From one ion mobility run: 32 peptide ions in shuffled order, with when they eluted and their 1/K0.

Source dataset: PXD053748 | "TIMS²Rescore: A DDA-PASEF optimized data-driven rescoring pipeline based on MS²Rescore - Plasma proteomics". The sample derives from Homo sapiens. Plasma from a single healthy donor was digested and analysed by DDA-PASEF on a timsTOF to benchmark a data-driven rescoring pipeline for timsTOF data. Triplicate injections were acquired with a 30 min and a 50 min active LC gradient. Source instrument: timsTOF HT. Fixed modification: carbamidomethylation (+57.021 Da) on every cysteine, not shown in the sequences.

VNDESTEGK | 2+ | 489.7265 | 1.4 min | 0.811
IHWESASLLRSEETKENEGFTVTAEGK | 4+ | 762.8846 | 45.9 min | 0.981
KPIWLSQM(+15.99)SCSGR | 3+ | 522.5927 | 28.7 min | 0.813
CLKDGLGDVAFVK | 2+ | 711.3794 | 36.7 min | 1.002
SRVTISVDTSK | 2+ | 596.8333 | 19.2 min | 0.904
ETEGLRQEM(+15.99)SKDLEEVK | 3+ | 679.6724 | 21.9 min | 0.908
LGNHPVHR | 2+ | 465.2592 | 4.0 min | 0.806
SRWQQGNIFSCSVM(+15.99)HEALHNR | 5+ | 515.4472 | 37.9 min | 0.800
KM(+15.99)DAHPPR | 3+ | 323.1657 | 1.8 min | 0.693
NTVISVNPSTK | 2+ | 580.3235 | 26.3 min | 0.891
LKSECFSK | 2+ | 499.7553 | 9.0 min | 0.843
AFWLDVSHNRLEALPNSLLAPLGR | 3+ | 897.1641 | 51.7 min | 1.068
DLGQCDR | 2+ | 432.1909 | 6.9 min | 0.777
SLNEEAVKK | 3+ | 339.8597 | 7.8 min | 0.691
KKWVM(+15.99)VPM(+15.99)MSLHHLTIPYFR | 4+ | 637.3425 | 48.8 min | 0.955
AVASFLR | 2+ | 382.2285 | 34.5 min | 0.756
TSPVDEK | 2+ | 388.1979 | 6.1 min | 0.762
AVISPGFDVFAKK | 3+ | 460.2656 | 48.2 min | 0.806
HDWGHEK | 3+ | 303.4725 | 5.1 min | 0.648
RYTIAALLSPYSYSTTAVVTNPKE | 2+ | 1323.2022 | 51.2 min | 1.273
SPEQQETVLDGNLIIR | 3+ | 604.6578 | 49.2 min | 0.877
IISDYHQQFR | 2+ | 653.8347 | 24.0 min | 0.963
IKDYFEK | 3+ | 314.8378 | 20.5 min | 0.689
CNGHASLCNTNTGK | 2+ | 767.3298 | 6.5 min | 0.994
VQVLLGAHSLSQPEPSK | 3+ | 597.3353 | 41.3 min | 0.879
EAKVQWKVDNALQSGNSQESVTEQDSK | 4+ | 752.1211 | 36.4 min | 0.884
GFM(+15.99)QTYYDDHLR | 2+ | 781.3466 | 31.1 min | 1.043
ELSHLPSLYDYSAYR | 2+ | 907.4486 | 48.2 min | 1.145
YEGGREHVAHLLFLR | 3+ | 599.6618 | 42.5 min | 0.919
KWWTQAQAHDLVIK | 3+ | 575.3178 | 43.5 min | 0.872
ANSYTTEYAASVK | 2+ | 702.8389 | 25.9 min | 0.984
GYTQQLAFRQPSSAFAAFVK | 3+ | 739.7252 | 50.3 min | 0.990